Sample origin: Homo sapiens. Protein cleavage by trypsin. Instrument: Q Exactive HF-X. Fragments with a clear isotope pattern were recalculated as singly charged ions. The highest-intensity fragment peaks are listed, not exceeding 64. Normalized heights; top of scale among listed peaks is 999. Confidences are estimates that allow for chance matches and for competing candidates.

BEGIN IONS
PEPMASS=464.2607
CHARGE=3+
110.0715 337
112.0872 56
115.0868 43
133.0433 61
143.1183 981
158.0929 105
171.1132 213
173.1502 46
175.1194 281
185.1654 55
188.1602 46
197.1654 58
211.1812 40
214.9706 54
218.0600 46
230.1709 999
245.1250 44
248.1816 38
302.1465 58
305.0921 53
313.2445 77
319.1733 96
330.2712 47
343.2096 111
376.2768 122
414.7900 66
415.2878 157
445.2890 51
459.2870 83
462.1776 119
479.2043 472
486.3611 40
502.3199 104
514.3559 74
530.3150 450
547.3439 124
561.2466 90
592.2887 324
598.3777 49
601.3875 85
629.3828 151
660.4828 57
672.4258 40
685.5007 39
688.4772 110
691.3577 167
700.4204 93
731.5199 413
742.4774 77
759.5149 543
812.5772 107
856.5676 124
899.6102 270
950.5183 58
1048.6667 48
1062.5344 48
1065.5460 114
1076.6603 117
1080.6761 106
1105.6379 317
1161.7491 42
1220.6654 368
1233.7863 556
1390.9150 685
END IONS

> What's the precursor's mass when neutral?
1389.760 Da, which is the difference m/z − 1.00728 multiplied by 3.

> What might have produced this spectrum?
GLDGK[+229.1629]VIC[+57.0215]GSR
Reliability: high
Could also be: -

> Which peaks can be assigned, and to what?
- 112.0872: R-NH3 immonium
- 133.0433: C(cam) immonium
- 143.1183: a2
- 158.0929: y1-NH3
- 171.1132: b2
- 175.1194: y1
- 230.1709: intact tag
- 245.1250: y2-NH3
- 302.1465: y3-NH3
- 305.0921: int C[+57.0215]GS
- 319.1733: y3
- 462.1776: y4-NH3
- 479.2043: y4
- 514.3559: int GK[+229.1629]V
- 530.3150: int DGK[+229.1629]
- 592.2887: y5
- 629.3828: int DGK[+229.1629]V
- 672.4258: a5
- 691.3577: y6
- 700.4204: b5
- 1105.6379: y8
- 1220.6654: y9

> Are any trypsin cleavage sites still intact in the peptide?
1, after K5.

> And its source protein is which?
Serine/arginine-rich splicing factor 7 (SRSF7, Q16629), residues 66 to 76.

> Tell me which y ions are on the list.
y1, y3, y4, y5, y6, y8 and y9.

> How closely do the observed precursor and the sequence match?
Compared with the calculated m/z (464.2607), the error amounts to +0.1 ppm.